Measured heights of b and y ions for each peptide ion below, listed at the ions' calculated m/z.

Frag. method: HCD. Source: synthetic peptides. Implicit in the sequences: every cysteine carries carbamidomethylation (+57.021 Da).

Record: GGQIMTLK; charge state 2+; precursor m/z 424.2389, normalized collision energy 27
(733.428; 20) y6
(605.369; 100) y5
(492.285; 69) y4
(395.728; 1) y7^2
(367.217; 9) y6^2
(361.245; 38) y3
(356.193; 3) b4
(260.197; 17) y2
(246.646; 3) y4^2
(243.109; 35) b3
(147.113; 25) y1
(115.050; 29) b2

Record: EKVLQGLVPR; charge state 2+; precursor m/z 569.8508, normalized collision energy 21
(964.583; 1) b9
(881.557; 100) y8
(867.530; 34) b8
(782.488; 100) y7
(768.461; 13) b7
(669.404; 75) y6
(655.377; 2) b6
(598.356; 25) b5
(541.346; 97) y5
(505.329; 31) y9^2
(484.324; 10) y4
(470.297; 26) b4
(441.282; 3) y8^2
(371.240; 38) y3
(357.213; 71) b3
(272.172; 78) y2
(258.145; 35) b2
(175.119; 4) y1

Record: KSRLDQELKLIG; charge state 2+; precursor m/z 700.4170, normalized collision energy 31
(1211.711; 3) b10
(1098.627; 17) b9
(970.532; 33) b8
(857.448; 16) b7
(728.405; 3) b6
(662.901; 49) b11^2
(606.359; 100) b10^2
(600.346; 10) b5
(549.817; 44) b9^2
(543.386; 1) y5
(485.769; 16) b8^2
(430.302; 5) y4
(429.227; 5) b7^2
(302.207; 2) y3
(189.123; 3) y2

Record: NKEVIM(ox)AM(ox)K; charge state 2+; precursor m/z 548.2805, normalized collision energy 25
(949.448; 11) b8
(853.416; 100) y7
(802.413; 4) b7
(731.376; 4) b6
(724.373; 47) y6
(625.305; 31) y5
(584.340; 8) b5
(512.221; 14) y4
(491.259; 32) y8^2
(471.256; 20) b4
(401.710; 3) b7^2
(372.188; 33) b3
(365.185; 8) y3
(294.148; 4) y2
(243.145; 38) b2
(147.113; 14) y1

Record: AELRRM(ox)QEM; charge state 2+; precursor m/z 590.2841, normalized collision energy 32
(710.296; 6) y5
(515.759; 84) b8^2
(490.244; 100) y7^2
(470.272; 6) b4
(387.208; 9) b6^2
(313.690; 5) b5^2
(279.101; 6) y2
(201.087; 30) b2
(150.058; 20) y1

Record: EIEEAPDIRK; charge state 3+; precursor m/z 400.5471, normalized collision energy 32
(957.500; 1) y8
(828.457; 3) y7
(699.415; 18) y6
(628.378; 53) y5
(531.325; 28) y4
(479.254; 2) y8^2
(416.298; 64) y3
(414.732; 1) y7^2
(372.177; 1) b3
(350.211; 22) y6^2
(314.692; 100) y5^2
(303.214; 7) y2
(266.166; 1) y4^2
(243.134; 4) b2
(208.653; 7) y3^2
(147.113; 4) y1

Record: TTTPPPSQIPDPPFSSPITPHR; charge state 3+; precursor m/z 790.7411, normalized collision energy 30
(1447.733; 6) y13
(1235.653; 19) y11
(1138.600; 12) y10
(1041.548; 7) y9
(1034.036; 18) y19^2
(985.510; 13) y18^2
(936.984; 2) y17^2
(923.483; 4) b9
(894.479; 15) y8
(888.457; 2) y16^2
(810.399; 4) b8
(807.447; 10) y7
(780.912; 2) y14^2
(724.370; 8) y13^2
(720.415; 29) y6
(623.362; 3) y5
(618.330; 100) y11^2
(569.804; 7) y10^2
(510.278; 6) y4
(447.743; 1) y8^2
(409.231; 9) y3
(404.227; 2) y7^2
(360.711; 10) y6^2
(312.185; 1) y5^2
(203.103; 4) b2
(175.119; 3) y1

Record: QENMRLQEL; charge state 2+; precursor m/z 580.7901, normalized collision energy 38
(1032.514; 32) y8
(1029.478; 4) b8
(903.472; 100) y7
(900.436; 7) b7
(789.429; 30) y6
(772.377; 47) b6
(659.293; 9) b5
(658.388; 26) y5
(515.243; 30) b8^2
(372.151; 3) b3
(258.108; 18) b2
(132.102; 45) y1

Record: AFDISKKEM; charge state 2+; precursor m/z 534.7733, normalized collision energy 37
(997.502; 5) y8
(919.488; 3) b8
(850.434; 54) y7
(735.407; 34) y6
(662.351; 4) b6
(622.323; 80) y5
(535.291; 38) y4
(534.256; 7) b5
(499.255; 21) y8^2
(460.248; 5) b8^2
(425.721; 17) y7^2
(407.196; 79) y3
(368.207; 12) y6^2
(334.140; 100) b3
(311.665; 4) y5^2
(219.113; 71) b2
(150.058; 28) y1

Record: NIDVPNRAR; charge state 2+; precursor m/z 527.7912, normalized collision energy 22
(880.464; 4) b8
(827.448; 5) y7
(613.353; 11) y5
(442.230; 4) b4
(414.228; 9) y7^2
(356.714; 100) y6^2
(343.161; 6) b3
(307.180; 10) y5^2
(228.134; 8) b2
(175.119; 15) y1

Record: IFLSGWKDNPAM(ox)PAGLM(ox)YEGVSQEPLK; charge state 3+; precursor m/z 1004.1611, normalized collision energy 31
(1634.809; 22) y15
(1537.757; 4) y14
(1466.720; 16) y13
(1409.698; 3) y12
(1376.667; 22) b12
(1376.143; 2) b25^2
(1296.614; 17) y11
(1229.631; 11) b11
(1149.579; 31) y10
(1061.542; 27) b9
(986.515; 26) y9
(975.471; 2) y18^2
(947.499; 8) b8
(891.426; 4) y16^2
(857.473; 43) y8
(832.472; 2) b7
(817.908; 49) y15^2
(801.393; 8) b15^2
(800.451; 7) y7
(769.382; 7) y14^2
(737.363; 3) b13^2
(704.377; 10) b6
(701.383; 41) y6
(688.837; 7) b12^2
(648.811; 3) y11^2
(615.319; 6) b11^2
(614.351; 8) y5
(579.801; 5) b10^2
(531.274; 4) b9^2
(518.297; 3) b5
(486.292; 11) y4
(461.276; 7) b4
(374.244; 17) b3
(357.250; 70) y3
(261.160; 100) b2
(260.197; 5) y2
(147.113; 16) y1